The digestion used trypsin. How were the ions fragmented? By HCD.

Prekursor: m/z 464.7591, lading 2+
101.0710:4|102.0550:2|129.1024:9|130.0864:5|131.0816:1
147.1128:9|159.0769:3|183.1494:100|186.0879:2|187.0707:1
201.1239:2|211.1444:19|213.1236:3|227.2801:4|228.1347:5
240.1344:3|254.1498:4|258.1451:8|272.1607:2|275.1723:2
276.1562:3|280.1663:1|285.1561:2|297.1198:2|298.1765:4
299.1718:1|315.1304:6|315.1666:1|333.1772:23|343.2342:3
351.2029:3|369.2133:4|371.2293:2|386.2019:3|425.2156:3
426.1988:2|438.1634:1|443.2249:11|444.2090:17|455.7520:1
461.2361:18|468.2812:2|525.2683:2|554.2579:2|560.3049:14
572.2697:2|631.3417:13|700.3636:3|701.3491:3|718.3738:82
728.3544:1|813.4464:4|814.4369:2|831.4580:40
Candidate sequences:
1. PLSAVQGEK (confidence 99%)
Elemental formula: C40H69N11O14
Error: +1.2 ppm
Matched intensity: 94%
Bond coverage: 8 of 8
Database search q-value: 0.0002
Order not fixed by the main ion series: none
Ion assignments: 183.1494 -> a2, 718.3738 -> y7, 831.4580 -> y8, 333.1772 -> y3, 211.1444 -> b2, 461.2361 -> y4, 444.2090 -> y4-NH3, 560.3049 -> y5, 631.3417 -> y6, 443.2249 -> y4-H2O, 129.1024 -> y1-H2O, 147.1128 -> y1, 258.1451 -> y2-H2O, 315.1304 -> int. QGE, 228.1347 -> int. VQ, 130.0864 -> y1-NH3, 369.2133 -> b4, 298.1765 -> b3, 813.4464 -> y8-H2O, 101.0710 -> imm Q, 254.1498 -> int. LSA-H2O, 351.2029 -> b4-H2O, 386.2019 -> int. SAVQ, 159.0769 -> int. SA, 276.1562 -> y2, 700.3636 -> y7-H2O, 701.3491 -> y7-NH3, 371.2293 -> int. LSAV, 272.1607 -> int. LSA, 102.0550 -> imm E, 201.1239 -> int. LS, 186.0879 -> int. QG, 814.4369 -> y8-NH3, 468.2812 -> b5, 297.1198 -> int. QGE-H2O, 285.1561 -> int. VQG, 131.0816 -> int. SA-CO, 315.1666 -> y3-H2O, 299.1718 -> int. AVQ, 455.7520 -> p-H2O++, 280.1663 -> b3-H2O, 187.0707 -> int. GE